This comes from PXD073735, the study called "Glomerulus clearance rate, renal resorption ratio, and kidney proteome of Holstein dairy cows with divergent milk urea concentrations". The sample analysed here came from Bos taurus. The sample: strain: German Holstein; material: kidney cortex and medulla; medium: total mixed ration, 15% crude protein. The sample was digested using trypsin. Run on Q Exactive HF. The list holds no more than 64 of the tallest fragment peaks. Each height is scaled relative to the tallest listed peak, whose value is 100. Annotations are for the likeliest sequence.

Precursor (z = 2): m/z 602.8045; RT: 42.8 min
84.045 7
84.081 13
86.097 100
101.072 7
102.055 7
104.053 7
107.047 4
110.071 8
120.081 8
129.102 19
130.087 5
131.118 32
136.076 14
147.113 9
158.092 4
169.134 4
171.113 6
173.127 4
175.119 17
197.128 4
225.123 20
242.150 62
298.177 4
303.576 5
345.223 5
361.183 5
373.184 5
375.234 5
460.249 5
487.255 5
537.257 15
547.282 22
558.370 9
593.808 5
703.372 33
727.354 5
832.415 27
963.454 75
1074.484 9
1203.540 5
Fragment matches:
84.05 → immonium E-H2O
86.10 → immonium L/I
101.07 → immonium Q
102.06 → immonium E
104.05 → immonium M
158.09 → y(1)-NH3
175.12 → y(1)
225.12 → b(2)-NH3
242.15 → b(2)
361.18 → y(3)
460.25 → y(4)
537.26 → y(10)-H2O²⁺
547.28 → y(5)
703.37 → y(7)
832.42 → y(8)
963.45 → y(9)
1074.48 → y(10)-NH3
Candidate sequences:
1. LQMEGVSVGER, probability 99%
Modified residues: none
Molecular formula: C49H85N15O18S
Calculated mass: 1203.5918 Da
Intensity explained: 70%
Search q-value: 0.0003
Measured neutral mass: 1203.594 Da